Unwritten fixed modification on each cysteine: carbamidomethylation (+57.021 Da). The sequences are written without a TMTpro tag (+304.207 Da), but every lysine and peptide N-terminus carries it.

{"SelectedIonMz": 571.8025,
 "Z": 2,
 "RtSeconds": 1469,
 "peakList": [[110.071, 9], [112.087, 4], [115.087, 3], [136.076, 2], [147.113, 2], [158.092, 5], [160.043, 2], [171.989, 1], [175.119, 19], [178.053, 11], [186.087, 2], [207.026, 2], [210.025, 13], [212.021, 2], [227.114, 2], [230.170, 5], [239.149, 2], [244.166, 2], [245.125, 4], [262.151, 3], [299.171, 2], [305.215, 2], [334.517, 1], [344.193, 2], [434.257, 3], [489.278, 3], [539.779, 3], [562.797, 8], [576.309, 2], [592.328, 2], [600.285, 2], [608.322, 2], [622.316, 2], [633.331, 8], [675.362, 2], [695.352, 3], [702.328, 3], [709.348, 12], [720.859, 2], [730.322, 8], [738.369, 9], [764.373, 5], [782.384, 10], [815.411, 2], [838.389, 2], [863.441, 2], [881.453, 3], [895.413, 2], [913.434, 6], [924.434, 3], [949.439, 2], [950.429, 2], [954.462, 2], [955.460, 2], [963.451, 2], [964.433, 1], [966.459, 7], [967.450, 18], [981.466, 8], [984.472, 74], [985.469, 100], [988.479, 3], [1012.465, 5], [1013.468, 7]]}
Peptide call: ESSSSVSR
Est. probability: 99%
Alternatives: -
Mods: only the fixed ones | Formula: C39[13C]7H80N12[15N]2O19 | Share of listed intensity explained: 20% | Bond coverage: 7 of 7 | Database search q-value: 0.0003 | Protein: Titin (Ttn, A2ASS6) | Residues: 34049-34056 | Species: Mus musculus | Precursor neutral mass: 1141.590 Da
Peaks accounted for: 175.119 y1, 262.151 y2, 622.316 y6, 709.348 y7, 434.257 b1, 608.322 b3, 695.352 b4, 782.384 b5, 881.453 b6, 158.092 y1-NH3, 245.125 y2-NH3, 344.193 y3-NH3, 764.373 b5-H2O, 863.441 b6-H2O, 562.797 precursor-H2O++, 112.087 immonium R-NH3, 305.215 tag ion

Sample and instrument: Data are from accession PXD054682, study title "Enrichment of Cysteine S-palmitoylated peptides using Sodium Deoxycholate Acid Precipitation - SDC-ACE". Organisms in this study: Acyrthosiphon pisum and Mus musculus. The sample: material: tissue membrane protein fraction (pooled TMT mix of six tissues); tmt channels: kidney, heart, brain, liver, brown adipose tissue, white adipose tissue (2 replicates each), tissue mixture; extract: SDC-ACE enriched de-palmitoylated peptides; method: TMTpro labelling, high pH RP fractionation, Orbitrap Exploris 480, HCD; fraction: high pH fraction 05. Enzyme used for proteolysis: trypsin. MS/MS fragmentation: HCD.